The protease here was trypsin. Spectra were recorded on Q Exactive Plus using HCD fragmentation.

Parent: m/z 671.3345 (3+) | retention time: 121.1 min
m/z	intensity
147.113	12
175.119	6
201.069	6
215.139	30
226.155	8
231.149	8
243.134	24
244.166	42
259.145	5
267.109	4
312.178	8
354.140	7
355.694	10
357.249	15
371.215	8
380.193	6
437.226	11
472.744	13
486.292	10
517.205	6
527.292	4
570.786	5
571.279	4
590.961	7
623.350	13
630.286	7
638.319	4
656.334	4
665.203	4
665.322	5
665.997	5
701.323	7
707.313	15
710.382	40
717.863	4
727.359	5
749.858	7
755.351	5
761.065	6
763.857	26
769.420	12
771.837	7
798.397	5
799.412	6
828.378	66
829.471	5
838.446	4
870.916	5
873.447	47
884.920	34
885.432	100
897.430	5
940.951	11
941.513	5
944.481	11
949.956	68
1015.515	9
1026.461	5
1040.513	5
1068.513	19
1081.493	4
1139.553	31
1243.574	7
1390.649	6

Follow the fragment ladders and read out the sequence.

The neutral mass of the precursor (m/z 671.3345, 3+) is 2010.982 Da.

y series, read from the C-terminus, beginning at water plus a proton (19.018):
y1 147.113: +128.095 = K
y2 244.166: +97.053 = P
y3 357.249: +113.083 = L/I
y4 486.292: +129.043 = E
y5 623.350: +137.058 = H
y6 710.382: +87.032 = S
y7 873.447: +163.065 = Y
y8 944.481: +71.034 = A
y9 1015.515: +71.034 = A
y10 1243.574: +228.059 = C(+125.05)
Going from the last y ion to the whole peptide (MH+): 768.41 = residues left unassigned

b series, N-terminal end first, starting from the mass of a proton (1.007):
b2 243.134: +242.127 = a gap (could be E + L/I, or K + N, in either order)
b(n) 571.279: +328.145 = residues left unassigned
b(n) 769.420: +198.141 = tentatively V + V
b(n) 1068.513: +299.093 = a gap (could be A + C(+125.05), in either order)
b(n) 1139.553: +71.040 = A

That gives [242.127][328.145][198.141]C(+125.05)AAYSHELPK; these steps do not settle the rest. L stands for leucine or isoleucine, which have the same mass.

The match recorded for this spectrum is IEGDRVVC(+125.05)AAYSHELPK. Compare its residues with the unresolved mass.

IE accounts for the 242.127 gap (calc. 242.127).
GDR accounts for the 328.145 gap (calc. 328.150).
VV accounts for the 198.141 gap (calc. 198.137).
Total: 2010.983 Da calculated, 2010.982 Da from the precursor.

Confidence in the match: high
Assignments:
147.11	y1
215.14	a2
226.16	y2-H2O
243.13	b2
244.17	y2
267.11	HE internal
312.18	y5++
354.14	SHE internal
355.69	y6++
357.25	y3
380.19	HEL internal
437.23	y7++
472.74	y8++
486.29	y4
517.21	YSHE internal
571.28	b5
623.35	y5
710.38	y6
755.35	b13-NH3++
763.86	b13++
769.42	b7
799.41	y13++
828.38	b14++
873.45	y7
884.92	b15++
885.43	y15++
940.95	y16-H2O++
944.48	y8
949.96	y16++
1015.52	y9
1040.51	a9
1068.51	b9
1139.55	b10
1243.57	y10